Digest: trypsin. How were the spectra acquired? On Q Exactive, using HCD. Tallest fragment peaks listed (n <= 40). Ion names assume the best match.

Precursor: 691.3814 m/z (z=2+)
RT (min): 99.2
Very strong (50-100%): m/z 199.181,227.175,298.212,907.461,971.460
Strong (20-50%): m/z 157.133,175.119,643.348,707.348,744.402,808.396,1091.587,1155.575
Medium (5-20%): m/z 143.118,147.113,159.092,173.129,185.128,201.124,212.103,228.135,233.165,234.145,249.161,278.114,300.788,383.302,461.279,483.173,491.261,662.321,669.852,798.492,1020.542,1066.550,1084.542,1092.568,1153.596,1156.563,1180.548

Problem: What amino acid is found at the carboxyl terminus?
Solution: R, that is, arginine.

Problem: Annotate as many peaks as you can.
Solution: {"175.12": "y1 +R", "707.35": "y7", "808.40": "y8 +T", "971.46": "y9 +Y", "1084.54": "y10 +I", "1155.58": "y11 +A", "227.18": "b2 +LL", "298.21": "b3 +A", "643.35": "y7-CH4SO", "744.40": "y8-CH4SO", "907.46": "y9-CH4SO", "1020.54": "y10-CH4SO", "1091.59": "y11-CH4SO", "199.18": "a2", "157.13": "int(LA-CO)", "185.13": "int(LA)"}

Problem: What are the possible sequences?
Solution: {"LLAIYTGGTIGM[+15.9949]R": "high, 99%"}

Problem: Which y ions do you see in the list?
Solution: y1, y7, y8, y9, y10 and y11.

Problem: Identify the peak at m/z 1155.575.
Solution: m/z 1155.575 = y11; the last 11 residues (AIYTGGTIGMR), charge 1+.

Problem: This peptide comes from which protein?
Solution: 60 kDa lysophospholipase (Aspg, O88202), residues 11 to 23.